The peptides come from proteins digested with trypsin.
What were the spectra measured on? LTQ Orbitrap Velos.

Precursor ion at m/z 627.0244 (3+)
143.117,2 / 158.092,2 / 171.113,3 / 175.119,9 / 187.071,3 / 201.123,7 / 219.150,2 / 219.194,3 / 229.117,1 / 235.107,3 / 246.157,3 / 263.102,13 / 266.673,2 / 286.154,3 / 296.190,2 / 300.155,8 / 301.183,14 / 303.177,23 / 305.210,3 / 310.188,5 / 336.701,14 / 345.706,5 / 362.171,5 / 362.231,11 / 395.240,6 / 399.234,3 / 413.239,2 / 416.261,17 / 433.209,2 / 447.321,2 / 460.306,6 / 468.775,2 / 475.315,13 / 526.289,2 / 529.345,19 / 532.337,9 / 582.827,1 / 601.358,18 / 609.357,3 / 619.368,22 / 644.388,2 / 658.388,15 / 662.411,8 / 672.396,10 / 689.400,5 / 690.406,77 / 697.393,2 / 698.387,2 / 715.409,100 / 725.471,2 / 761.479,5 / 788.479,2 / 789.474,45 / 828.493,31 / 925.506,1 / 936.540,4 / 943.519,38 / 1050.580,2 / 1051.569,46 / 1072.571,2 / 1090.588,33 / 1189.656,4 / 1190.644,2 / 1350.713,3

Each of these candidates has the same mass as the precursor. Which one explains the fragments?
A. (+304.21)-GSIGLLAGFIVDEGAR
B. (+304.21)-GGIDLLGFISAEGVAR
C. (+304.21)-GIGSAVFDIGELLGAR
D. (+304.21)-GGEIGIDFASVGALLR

C = (+304.21)-GIGSAVFDIGELLGAR. The b and y ions that match come to 5 for A, 4 for B, 20 for C and 4 for D.

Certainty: 99%
Matched peaks: 143.117 internal IG-CO | 158.092 y1-NH3 | 171.113 internal IG | 175.119 y1 | 187.071 internal GE | 201.123 internal DI-CO | 229.117 internal DI | 235.107 internal FD-CO | 246.157 y2 | 263.102 internal FD | 286.154 y3-NH3 | 300.155 internal IGE | 303.177 y3 | 305.210 whole tag | 362.171 internal VFD | 362.231 b1 | 399.234 y4-NH3 | 413.239 internal IGEL | 416.261 y4 | 433.209 internal AVFD | 447.321 a2 | 475.315 b2 | 529.345 y5 | 532.337 b3 | 601.358 b4-H2O | 619.368 b4 | 658.388 y6 | 662.411 a5 | 672.396 b5-H2O | 690.406 b5 | 697.393 y7-H2O | 698.387 y7-NH3 | 715.409 y7 | 761.479 a6 | 789.474 b6 | 828.493 y8 | 925.506 y9-H2O | 936.540 b7 | 943.519 y9 | 1051.569 b8 | 1072.571 y10-H2O | 1090.588 y10 | 1189.656 y11 | 1350.713 b11